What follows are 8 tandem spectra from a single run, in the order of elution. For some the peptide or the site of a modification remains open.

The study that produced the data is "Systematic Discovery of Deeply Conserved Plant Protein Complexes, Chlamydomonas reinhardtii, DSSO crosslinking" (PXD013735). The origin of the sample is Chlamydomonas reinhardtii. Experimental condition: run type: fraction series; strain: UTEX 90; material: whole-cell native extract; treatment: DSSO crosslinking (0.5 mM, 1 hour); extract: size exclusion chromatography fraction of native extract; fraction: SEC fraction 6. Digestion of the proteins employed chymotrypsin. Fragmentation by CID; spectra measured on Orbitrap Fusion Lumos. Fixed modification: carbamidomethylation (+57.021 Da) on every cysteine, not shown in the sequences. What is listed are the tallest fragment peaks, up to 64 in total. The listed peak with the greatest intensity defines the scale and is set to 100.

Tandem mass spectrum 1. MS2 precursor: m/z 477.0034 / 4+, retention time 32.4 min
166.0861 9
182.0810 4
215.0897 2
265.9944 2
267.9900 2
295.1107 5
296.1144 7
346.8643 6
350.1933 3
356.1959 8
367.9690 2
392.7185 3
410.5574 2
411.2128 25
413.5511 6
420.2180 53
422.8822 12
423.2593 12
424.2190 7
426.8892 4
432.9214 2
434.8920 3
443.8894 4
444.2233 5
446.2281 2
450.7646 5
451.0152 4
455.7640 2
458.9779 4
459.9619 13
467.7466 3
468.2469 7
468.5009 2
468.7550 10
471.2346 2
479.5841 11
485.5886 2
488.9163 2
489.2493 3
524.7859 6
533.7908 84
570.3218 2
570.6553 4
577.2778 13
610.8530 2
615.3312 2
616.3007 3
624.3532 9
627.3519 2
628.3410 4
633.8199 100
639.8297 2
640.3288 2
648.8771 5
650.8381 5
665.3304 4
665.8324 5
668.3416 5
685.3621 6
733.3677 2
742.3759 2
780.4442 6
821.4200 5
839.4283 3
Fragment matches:
ion	m/z
y(1)	182.0810
y(3)	423.2593
y(4)	570.3218
y(5)	627.3519
y(6)	742.3759
y(7)	839.4283
y(7)++	420.2180
b(10)++	533.7908
b(10)+++	356.1959
b(12)++	639.8297
b(12)+++	426.8892
b(13)++	668.3416
b(9)-H2O++	468.2469
b(10)-H2O++	524.7859
b(14)-NH3++	733.3677
b(12)++ 13C	640.3288
Best hit: GSNAKTRHTLPN(+0.98)GFLKY
Confidence: strong
Chemical formula: C85H133N25O25
Calculated monoisotopic mass: 1903.9904 Da
Intensity explained: 37%
Backbone bonds with an ion: 6 of 16
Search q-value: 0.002

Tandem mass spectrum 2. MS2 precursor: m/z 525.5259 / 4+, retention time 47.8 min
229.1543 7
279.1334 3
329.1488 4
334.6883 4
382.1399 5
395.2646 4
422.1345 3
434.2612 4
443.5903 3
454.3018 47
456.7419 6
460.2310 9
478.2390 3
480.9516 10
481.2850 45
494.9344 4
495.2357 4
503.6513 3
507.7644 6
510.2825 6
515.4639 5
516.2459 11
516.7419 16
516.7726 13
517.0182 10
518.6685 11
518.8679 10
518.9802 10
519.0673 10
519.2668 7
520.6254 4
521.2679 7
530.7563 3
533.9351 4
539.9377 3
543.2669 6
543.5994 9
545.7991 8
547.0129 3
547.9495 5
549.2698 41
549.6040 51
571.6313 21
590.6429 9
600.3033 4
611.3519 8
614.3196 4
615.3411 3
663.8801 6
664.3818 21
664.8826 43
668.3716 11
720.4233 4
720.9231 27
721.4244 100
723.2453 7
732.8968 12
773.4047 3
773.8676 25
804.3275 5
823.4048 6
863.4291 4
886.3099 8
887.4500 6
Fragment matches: nothing assigned
Best hit: no peptide assigned

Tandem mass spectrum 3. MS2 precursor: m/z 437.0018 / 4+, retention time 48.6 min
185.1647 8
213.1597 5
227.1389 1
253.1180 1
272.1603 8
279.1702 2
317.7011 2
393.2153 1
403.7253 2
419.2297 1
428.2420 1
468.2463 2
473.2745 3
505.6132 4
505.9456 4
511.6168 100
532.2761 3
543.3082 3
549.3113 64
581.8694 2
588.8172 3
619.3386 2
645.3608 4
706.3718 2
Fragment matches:
ion	m/z
y(3)	393.2153
y(5)++	317.7011
y(7)++	403.7253
y(8)++	468.2463
y(9)++	532.2761
y(10)++	588.8172
y(11)++	645.3608
y(12)+++	473.2745
y(13)+++	511.6168
y(14)+++	549.3113
b(2)	213.1597
a(2)	185.1647
Best hit: VLDKILQEGDKIKVM(+15.99)
Confidence: very strong
Chemical formula: C77H137N19O24S
Calculated monoisotopic mass: 1743.9805 Da
Intensity explained: 86%
Backbone bonds with an ion: 10 of 14
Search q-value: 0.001

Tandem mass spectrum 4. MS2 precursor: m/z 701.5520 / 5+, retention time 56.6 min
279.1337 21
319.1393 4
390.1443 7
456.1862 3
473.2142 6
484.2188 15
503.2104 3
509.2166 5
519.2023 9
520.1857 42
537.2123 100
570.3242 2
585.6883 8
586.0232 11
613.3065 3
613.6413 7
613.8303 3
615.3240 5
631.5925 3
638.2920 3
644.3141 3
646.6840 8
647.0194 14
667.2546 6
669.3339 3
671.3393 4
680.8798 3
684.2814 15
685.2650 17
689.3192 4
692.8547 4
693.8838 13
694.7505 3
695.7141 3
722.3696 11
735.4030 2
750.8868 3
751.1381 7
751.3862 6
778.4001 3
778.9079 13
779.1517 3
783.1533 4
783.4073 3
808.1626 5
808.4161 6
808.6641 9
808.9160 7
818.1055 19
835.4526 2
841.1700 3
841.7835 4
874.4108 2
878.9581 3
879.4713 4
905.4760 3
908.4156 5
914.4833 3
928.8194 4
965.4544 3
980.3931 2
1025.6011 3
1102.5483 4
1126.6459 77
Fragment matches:
ion	m/z
y(11)++	615.3240
y(13)++	722.3696
y(14)++	778.9079
y(15)++	835.4526
y(16)++	878.9581
y(17)++	914.4833
y(20)+++	695.7141
y(23)+++	818.1055
y(24)+++	841.7835
y(27)+++	928.8194
b(5)	503.2104
b(10)	980.3931
y(17)-H2O++	905.4760
b(19)-H2O++	908.4156
b(20)-NH3++	965.4544
Best hit: SGETQSEGGFAPNRVSAASLLDVSTTTDKKGKTY selected as M+1
Confidence: strong
Chemical formula: C148H240N42O56
Calculated monoisotopic mass: 3501.7223 Da
Intensity explained: 14%
Backbone bonds with an ion: 11 of 33
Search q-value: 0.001

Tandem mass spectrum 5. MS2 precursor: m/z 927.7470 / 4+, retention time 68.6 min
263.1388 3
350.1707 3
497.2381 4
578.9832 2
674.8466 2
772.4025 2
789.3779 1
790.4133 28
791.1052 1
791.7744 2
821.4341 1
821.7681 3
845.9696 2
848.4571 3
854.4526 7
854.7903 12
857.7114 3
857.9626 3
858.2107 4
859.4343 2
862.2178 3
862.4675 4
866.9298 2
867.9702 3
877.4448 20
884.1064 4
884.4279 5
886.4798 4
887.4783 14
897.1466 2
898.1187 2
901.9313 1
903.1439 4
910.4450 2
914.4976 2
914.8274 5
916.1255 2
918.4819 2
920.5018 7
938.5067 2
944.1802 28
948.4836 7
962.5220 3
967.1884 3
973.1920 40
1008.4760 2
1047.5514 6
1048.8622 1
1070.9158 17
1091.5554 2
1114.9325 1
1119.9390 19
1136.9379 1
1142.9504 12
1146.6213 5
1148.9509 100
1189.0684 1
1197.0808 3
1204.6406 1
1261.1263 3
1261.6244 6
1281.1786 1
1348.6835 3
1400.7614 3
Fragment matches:
ion	m/z
y(2)	263.1388
y(3)	350.1707
y(4)	497.2381
y(7)	790.4133
y(8)	877.4448
y(9)	948.4836
y(10)	1047.5514
y(11)	1146.6213
b(17)++	867.9702
b(17)+++	578.9832
b(24)+++	821.4341
b(25)++	1281.1786
b(25)+++	854.4526
b(26)+++	887.4783
b(27)+++	920.5018
b(28)+++	944.1802
b(29)+++	973.1920
b(32)+++	1070.9158
b(33)+++	1119.9390
b(34)+++	1148.9509
y(7)-H2O	772.4025
y(8)-H2O	859.4343
b(24)+++ 13C	821.7681
b(25)+++ 13C	854.7903
Best hit: SARKAPAPSRNVQTQAAPTVNNTTVVVASPPVFSPF selected as M+1
Confidence: strong
Chemical formula: C164H264N48O50
Calculated monoisotopic mass: 3705.9591 Da
Intensity explained: 75%
Backbone bonds with an ion: 10 of 35
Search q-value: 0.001

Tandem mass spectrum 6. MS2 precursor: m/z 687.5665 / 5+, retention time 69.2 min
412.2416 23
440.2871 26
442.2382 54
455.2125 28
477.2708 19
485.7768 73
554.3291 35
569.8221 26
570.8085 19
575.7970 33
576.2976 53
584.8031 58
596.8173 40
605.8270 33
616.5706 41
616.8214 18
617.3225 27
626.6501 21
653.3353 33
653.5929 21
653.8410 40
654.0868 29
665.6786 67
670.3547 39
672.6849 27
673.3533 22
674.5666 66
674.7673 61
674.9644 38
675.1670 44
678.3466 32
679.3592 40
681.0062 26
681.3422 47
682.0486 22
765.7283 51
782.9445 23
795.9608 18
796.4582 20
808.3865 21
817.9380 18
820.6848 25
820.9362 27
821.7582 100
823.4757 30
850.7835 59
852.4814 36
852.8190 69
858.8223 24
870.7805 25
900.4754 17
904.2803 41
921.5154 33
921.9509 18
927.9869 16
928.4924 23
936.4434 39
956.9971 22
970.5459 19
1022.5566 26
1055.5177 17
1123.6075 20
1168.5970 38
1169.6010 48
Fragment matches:
ion	m/z
y(7)++	442.2382
y(10)++	605.8270
y(13)++	808.3865
y(15)++	921.9509
y(19)+++	765.7283
y(21)+++	821.7582
y(22)+++	870.7805
b(9)	823.4757
b(9)++	412.2416
b(10)	970.5459
b(10)++	485.7768
b(12)++	569.8221
b(16)++	795.9608
b(24)+++	850.7835
y(4)-NH3	477.2708
y(10)-H2O++	596.8173
parent-CH4SO^5	674.5666
parent-CH4SO^5 13C	674.7673
parent-CH4SO^5 13C2	674.9644
parent-CH4SO^5 13C3	675.1670
b(16)++ 13C	796.4582
Best hit: GPGLNKAGKFPAPINKNLEEM(+15.99)VLDTKCSIKF selected as M+1
Confidence: strong
Chemical formula: C153H250N40O45S2
Calculated monoisotopic mass: 3431.7945 Da
Intensity explained: 38%
Backbone bonds with an ion: 7 of 30
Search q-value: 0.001

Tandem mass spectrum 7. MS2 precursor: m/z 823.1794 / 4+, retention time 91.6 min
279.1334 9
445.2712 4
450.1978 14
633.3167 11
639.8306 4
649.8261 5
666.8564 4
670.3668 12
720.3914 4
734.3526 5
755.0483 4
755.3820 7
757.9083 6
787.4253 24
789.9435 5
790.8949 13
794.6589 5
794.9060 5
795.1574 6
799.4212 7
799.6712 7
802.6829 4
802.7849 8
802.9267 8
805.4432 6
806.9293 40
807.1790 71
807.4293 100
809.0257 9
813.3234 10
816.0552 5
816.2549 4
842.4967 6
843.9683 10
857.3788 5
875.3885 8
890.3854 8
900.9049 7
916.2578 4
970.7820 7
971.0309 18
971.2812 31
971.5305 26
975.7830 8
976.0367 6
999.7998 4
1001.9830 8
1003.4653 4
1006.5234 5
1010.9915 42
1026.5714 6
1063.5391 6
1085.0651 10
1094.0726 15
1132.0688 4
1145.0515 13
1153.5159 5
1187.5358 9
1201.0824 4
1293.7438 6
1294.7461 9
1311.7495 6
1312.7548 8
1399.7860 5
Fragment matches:
ion	m/z
y(7)++	445.2712
y(14)++	789.9435
y(19)++	1063.5391
y(20)++	1132.0688
y(20)+++	755.0483
b(10)	1026.5714
b(12)++	639.8306
parent-CH4SO++++	806.9293
y(20)+++ 13C	755.3820
parent-CH4SO++++ 13C	807.1790
parent-CH4SO++++ 13C2	807.4293
Best hit: RITVAAQQSAHDAVM(+15.99)DFILSGGDFVRQARL selected as M+1
Confidence: weak

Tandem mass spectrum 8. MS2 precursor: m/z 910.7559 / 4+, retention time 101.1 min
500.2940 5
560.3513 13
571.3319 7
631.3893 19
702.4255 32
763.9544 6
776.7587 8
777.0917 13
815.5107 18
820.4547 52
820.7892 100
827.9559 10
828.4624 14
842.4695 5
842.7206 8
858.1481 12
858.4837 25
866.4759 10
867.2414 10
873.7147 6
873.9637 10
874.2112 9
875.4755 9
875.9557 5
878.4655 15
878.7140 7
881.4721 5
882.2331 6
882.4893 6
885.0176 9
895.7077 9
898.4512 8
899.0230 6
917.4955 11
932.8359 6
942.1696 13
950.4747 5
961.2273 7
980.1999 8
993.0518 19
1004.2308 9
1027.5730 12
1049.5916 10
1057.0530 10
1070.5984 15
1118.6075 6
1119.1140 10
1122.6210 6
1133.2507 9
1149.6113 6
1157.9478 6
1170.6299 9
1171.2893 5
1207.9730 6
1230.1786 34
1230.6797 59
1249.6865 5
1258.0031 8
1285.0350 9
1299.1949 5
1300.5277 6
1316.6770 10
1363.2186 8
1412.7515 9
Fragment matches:
ion	m/z
y(5)	560.3513
y(6)	631.3893
y(7)	702.4255
y(8)	815.5107
y(15)++	763.9544
y(17)++	885.0176
y(19)++	993.0518
y(20)++	1049.5916
y(29)+++	1027.5730
y(30)+++	1070.5984
y(32)+++	1122.6210
b(16)++	827.9559
b(20)++	1057.0530
b(22)++	1149.6113
b(26)++	1363.2186
b(27)++	1412.7515
b(27)+++	942.1696
b(16)++ 13C	828.4624
Best hit: SSVGVEAEAEKVNKLISELEGKNLAEVIAAGRSKL selected as M+1
Confidence: strong
Chemical formula: C157H272N44O54
Calculated monoisotopic mass: 3637.9891 Da
Intensity explained: 28%
Backbone bonds with an ion: 13 of 34
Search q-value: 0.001